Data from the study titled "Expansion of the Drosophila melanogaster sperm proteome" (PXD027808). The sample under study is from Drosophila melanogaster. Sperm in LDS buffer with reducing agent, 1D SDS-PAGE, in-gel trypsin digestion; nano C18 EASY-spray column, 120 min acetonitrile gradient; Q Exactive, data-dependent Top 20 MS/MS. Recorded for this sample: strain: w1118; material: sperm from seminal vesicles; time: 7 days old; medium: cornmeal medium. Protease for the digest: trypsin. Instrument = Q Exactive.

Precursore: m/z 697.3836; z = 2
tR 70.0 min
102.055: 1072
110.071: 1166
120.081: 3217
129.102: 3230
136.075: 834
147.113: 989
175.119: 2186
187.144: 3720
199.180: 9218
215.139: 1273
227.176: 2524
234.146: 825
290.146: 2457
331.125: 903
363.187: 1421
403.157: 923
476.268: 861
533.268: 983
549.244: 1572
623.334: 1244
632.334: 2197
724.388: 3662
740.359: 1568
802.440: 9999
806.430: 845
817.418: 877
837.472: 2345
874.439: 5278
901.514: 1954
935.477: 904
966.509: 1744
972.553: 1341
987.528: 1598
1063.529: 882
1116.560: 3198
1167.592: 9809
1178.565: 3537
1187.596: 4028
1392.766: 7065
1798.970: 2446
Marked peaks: imm. E (102.055), imm. F (120.081), y1-H2O (129.102), y1 (147.113), a2 (199.180), b2 (227.176), internal SNE (331.125), y3 (363.187), y4 (476.268), y5 (623.334), y11-NH3++ (632.334), y6 (724.388), y7 (837.472), y8 (966.509), y9-NH3 (1063.529), y10 (1167.592)
Interpretation: LISNEITFLSEK (secure)
Mass error: +1.9 ppm
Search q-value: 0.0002
Measured neutral mass: 1392.753 Da
Order taken from the database: S3-N4, S10-E11